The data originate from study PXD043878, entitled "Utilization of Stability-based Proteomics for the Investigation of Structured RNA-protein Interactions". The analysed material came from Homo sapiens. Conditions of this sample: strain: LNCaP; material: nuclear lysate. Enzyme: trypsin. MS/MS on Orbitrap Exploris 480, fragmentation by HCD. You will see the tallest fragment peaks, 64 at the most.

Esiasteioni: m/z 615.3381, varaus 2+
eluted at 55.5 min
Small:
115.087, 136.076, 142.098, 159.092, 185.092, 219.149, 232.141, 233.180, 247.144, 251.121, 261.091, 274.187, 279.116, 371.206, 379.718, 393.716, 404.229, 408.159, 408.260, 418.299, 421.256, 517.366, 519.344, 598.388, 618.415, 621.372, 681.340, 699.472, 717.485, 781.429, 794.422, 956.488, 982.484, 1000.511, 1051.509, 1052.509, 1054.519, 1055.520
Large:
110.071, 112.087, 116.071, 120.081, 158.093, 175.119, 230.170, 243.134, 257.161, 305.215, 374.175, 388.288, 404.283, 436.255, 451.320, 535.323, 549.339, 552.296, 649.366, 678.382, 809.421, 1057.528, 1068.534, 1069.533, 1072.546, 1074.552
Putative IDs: {"[TMTpro]-MIEMFVR": 0.99}
Chemical formula: C49[13C]7H93N11[15N]2O13S2
Error: -1.3 ppm
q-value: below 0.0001
From protein: BRISC and BRCA1-A complex member 1 (BABAM1, Q9NWV8)
Protein's organism: Homo sapiens
Order taken from the database: none
Interpreted peaks:
mz,ion
175.119,y1
274.187,y2
421.256,y3
552.296,y4
681.340,y5
794.422,y6
436.255,b1
549.339,b2
678.382,b3
809.421,b4
956.488,b5
158.093,y1-NH3
257.161,y2-NH3
404.229,y3-NH3
408.260,a1
781.429,a4
374.175,internal IEM
408.159,internal EMF
112.087,R-NH3 immonium
120.081,F immonium
305.215,tag ion